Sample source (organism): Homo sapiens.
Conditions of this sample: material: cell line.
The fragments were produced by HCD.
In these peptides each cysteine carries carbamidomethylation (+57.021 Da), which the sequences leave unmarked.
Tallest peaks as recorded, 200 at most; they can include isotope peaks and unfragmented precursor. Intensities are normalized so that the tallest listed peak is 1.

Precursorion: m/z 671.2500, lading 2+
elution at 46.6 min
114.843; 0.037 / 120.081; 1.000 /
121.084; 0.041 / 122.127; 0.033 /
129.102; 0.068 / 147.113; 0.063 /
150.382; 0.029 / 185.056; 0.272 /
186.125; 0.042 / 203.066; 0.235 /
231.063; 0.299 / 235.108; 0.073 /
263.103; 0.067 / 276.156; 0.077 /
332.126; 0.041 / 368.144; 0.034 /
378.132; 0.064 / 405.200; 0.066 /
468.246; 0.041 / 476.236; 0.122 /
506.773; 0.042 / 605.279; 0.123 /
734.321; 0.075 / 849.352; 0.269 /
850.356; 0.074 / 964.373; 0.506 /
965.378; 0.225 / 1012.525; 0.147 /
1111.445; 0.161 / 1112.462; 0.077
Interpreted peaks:
* 147.11 = y1 +K
* 276.16 = y2 +E
* 405.20 = y3 +E
* 476.24 = y4 +A
* 605.28 = y5 +E
* 734.32 = y6 +E
* 849.35 = y7 +D
* 964.37 = y8 +D
* 1111.45 = y9 +F
* 231.06 = b2 +DD
* 378.13 = b3 +F
* 129.10 = y1-H2O
* 203.07 = a2
* 235.11 = internal DF-CO
* 263.10 = internal DF
* 120.08 = imm F
* 121.08 = imm F 13C
* 850.36 = y7 13C
* 965.38 = y8 13C
Proposed sequence: DDFDDEEAEEK [90%]
Formula: C54H76N12O28; Calculated monoisotopic mass: 1340.4892 Da; Precursor error: -2.8 ppm; Intensity explained: 82%; Cleavages seen: 9 of 10; Protein match: Nucleophosmin (NPM1, P06748); Protein positions: 179-189; Measured neutral mass: 1340.485 Da; Residues whose order the peaks leave open: none